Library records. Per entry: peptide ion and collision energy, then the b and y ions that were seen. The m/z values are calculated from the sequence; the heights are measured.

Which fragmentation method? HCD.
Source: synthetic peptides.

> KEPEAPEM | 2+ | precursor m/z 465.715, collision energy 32
150.058,78% (y1); 242.624,1% (b4^2); 258.145,11% (b2); 279.101,5% (y2); 326.669,2% (b6^2)
355.198,9% (b3); 376.154,34% (y3); 447.191,5% (y4); 484.240,20% (b4); 555.277,100% (b5)
652.330,4% (b6); 673.286,3% (y6); 781.373,20% (b7)

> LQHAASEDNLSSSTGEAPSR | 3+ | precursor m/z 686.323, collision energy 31
175.119,13% (y1); 242.150,14% (b2); 359.204,33% (y3); 379.209,12% (b3); 426.696,9% (b8^2)
430.241,39% (y4); 450.246,8% (b4); 483.717,49% (b9^2); 521.283,19% (b5); 540.259,27% (b10^2)
559.283,23% (y5); 583.775,13% (b11^2); 608.315,7% (b6); 616.305,94% (y6); 717.353,68% (y7)
737.358,15% (b7); 804.385,59% (y8); 852.385,23% (b8); 891.417,77% (y9); 966.428,75% (b9)
978.449,100% (y10); 1079.512,17% (b10); 1091.533,6% (y11); 1166.544,7% (b11)

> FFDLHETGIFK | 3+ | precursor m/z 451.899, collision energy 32
147.113,59% (y1); 294.181,74% (y2); 295.144,5% (b2); 407.265,3% (y3); 410.171,9% (b3)
416.222,100% (y7^2); 464.287,13% (y4); 472.764,33% (y8^2); 530.277,29% (y9^2); 565.334,32% (y5)
603.811,27% (y10^2); 660.314,3% (b5); 694.377,53% (y6); 831.436,35% (y7); 944.520,6% (y8)
947.426,6% (b8); 1059.547,3% (y9); 1060.510,6% (b9)

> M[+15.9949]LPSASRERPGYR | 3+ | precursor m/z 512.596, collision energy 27
175.119,5% (y1); 261.127,11% (b2); 324.682,4% (y5^2); 492.257,7% (y4); 522.766,5% (b9^2)
589.805,2% (y10^2); 638.331,100% (y11^2); 681.335,5% (b12^2); 694.873,4% (y12^2)

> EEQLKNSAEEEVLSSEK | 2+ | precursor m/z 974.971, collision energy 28
147.113,9% (y1); 259.092,5% (b2); 276.155,12% (y2); 363.187,32% (y3); 387.151,83% (b3)
450.219,64% (y4); 500.235,35% (b4); 525.253,2% (y9^2); 563.304,38% (y5); 628.330,10% (b5)
644.289,10% (b11^2); 662.372,18% (y6); 693.823,10% (b12^2); 725.357,38% (y13^2); 742.373,24% (b6)
750.365,3% (b13^2); 781.899,22% (y14^2); 791.415,17% (y7); 829.405,9% (b7); 845.928,42% (y15^2)
900.442,10% (b8); 910.450,30% (y16^2); 920.457,21% (y8); 1029.485,9% (b9); 1049.500,19% (y9)
1120.537,20% (y10); 1158.527,5% (b10); 1207.569,50% (y11); 1287.570,9% (b11); 1321.612,100% (y12)
1386.638,13% (b12); 1449.707,30% (y13); 1499.722,10% (b13); 1562.791,12% (y14); 1586.754,3% (b14)

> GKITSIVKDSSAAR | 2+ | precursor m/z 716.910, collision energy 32
175.119,20% (y1); 186.124,69% (b2); 299.208,38% (b3); 367.693,2% (y7^2); 400.255,18% (b4)
404.225,4% (y4); 417.227,4% (y8^2); 473.769,3% (y9^2); 487.287,16% (b5); 491.257,46% (y5)
517.285,12% (y10^2); 567.809,47% (y11^2); 600.372,17% (b6); 606.284,39% (y6); 624.351,62% (y12^2)
688.399,7% (y13^2); 699.440,12% (b7); 734.379,72% (y7); 827.535,3% (b8); 833.448,100% (y8)
942.562,9% (b9); 946.532,38% (y9); 1033.564,64% (y10); 1134.611,87% (y11); 1247.695,19% (y12)
1258.700,2% (b13)

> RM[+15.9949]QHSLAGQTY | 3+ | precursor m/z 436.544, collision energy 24
182.081,63% (y1); 283.129,24% (y2); 285.134,4% (b4^2); 328.650,9% (b5^2); 385.192,11% (b6^2)
420.711,23% (b7^2); 432.202,2% (b3); 449.222,24% (b8^2); 513.251,100% (b9^2); 563.775,48% (b10^2)
569.261,4% (b4); 656.293,3% (b5); 769.377,4% (b6); 840.414,3% (b7); 897.436,4% (b8)

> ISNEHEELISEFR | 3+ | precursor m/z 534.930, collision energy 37
175.119,25% (y1); 201.123,10% (b2); 226.119,1% (y3^2); 269.635,1% (y4^2); 315.166,1% (b3)
322.187,76% (y2); 355.659,1% (b6^2); 420.180,3% (b7^2); 444.209,1% (b4); 451.230,12% (y3)
538.262,100% (y4); 580.291,32% (y9^2); 581.268,6% (b5); 644.812,4% (y10^2); 651.346,48% (y5)
701.833,3% (y11^2); 710.310,10% (b6); 745.350,25% (y12^2); 764.430,33% (y6); 839.353,42% (b7)
893.473,50% (y7); 952.437,13% (b8); 1022.515,68% (y8); 1159.574,17% (y9); 1288.617,3% (y10)

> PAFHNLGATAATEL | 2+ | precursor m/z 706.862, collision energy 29
132.102,13% (y1); 169.097,12% (b2); 261.145,29% (y2); 316.166,7% (b3); 362.192,36% (y3)
369.190,7% (b7^2); 404.709,23% (b8^2); 433.229,17% (y4); 453.224,20% (b4); 455.233,94% (b9^2)
490.751,100% (b10^2); 504.266,6% (y5); 526.270,58% (b11^2); 567.267,25% (b5); 576.793,37% (b12^2)
605.314,4% (y6); 641.315,12% (b13^2); 658.336,1% (y13^2); 676.351,1% (y7); 680.352,37% (b6)
733.373,1% (y8); 737.373,14% (b7); 808.410,42% (b8); 846.457,1% (y9); 909.458,29% (b9)
980.495,40% (b10); 1051.532,64% (b11); 1097.559,1% (y11); 1152.580,19% (b12); 1244.627,1% (y12)
1281.622,6% (b13)

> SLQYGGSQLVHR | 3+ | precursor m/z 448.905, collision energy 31
175.119,79% (y1); 201.123,71% (b2); 312.178,56% (y2); 329.182,22% (b3); 370.214,13% (y6^2)
398.725,12% (y7^2); 411.246,53% (y3); 427.236,86% (y8^2); 508.767,100% (y9^2); 524.330,37% (y4)
652.389,18% (y5); 853.464,59% (y8)

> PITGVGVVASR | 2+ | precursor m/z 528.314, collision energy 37
175.119,9% (y1); 211.144,31% (b2); 262.151,1% (y2); 312.192,8% (b3); 333.188,4% (y3)
369.213,8% (b4); 432.257,6% (y4); 468.282,2% (b5); 531.325,4% (y5); 588.346,35% (y6)
687.415,8% (y7); 744.436,29% (y8); 845.484,100% (y9); 958.568,14% (y10)

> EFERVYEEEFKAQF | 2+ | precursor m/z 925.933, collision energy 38
166.086,12% (y1); 277.118,43% (b2); 294.145,8% (y2); 365.182,1% (y3); 406.161,3% (b3)
493.277,12% (y4); 541.743,2% (b8^2); 562.262,20% (b4); 640.345,2% (y5); 645.306,2% (y10^2)
661.330,7% (b5); 779.365,33% (b12^2); 824.394,15% (b6); 843.394,2% (b13^2); 953.436,37% (b7)
1082.479,48% (b8); 1211.521,100% (b9); 1358.590,32% (b10); 1486.685,16% (b11); 1557.722,2% (b12)